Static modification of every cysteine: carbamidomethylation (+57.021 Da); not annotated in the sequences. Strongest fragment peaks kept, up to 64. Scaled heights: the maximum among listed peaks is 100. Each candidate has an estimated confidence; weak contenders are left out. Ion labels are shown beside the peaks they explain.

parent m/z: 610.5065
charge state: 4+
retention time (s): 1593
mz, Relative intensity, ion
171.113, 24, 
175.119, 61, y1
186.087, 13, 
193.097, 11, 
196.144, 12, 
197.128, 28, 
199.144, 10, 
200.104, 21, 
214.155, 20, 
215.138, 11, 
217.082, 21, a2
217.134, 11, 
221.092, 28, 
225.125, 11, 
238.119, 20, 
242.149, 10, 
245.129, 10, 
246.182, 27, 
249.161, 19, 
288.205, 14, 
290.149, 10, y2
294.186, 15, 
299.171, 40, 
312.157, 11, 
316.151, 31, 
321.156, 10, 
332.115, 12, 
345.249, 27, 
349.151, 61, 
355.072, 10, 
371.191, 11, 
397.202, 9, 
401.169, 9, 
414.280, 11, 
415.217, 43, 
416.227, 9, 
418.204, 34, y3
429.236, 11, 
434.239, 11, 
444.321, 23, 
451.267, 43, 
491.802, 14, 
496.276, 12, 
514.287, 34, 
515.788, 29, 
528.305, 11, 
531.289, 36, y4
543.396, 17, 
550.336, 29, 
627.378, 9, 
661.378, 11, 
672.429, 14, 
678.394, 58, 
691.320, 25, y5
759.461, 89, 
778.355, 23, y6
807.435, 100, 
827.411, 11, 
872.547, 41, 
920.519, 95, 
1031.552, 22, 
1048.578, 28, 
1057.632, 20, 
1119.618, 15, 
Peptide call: EDHKGVMMELSEDCSCIQDR [0.90]
PTMs: only the fixed ones
Formula: C95H155N29O38S4
Monoisotopic mass: 2437.9971 Da
Error: -0.1 ppm
Protein's organism: Mus musculus
Precursor neutral mass: 2437.997 Da
Order not shown by the fragments: E1-C14

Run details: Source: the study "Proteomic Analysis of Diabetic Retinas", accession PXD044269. The sample was prepared from Mus musculus. Conditions of this sample: strain: C57BL/6J; material: retina; extract: global proteome (no glycan enrichment). Protease: trypsin. The measurements used LTQ Orbitrap Velos as the mass spectrometer and HCD for fragmentation.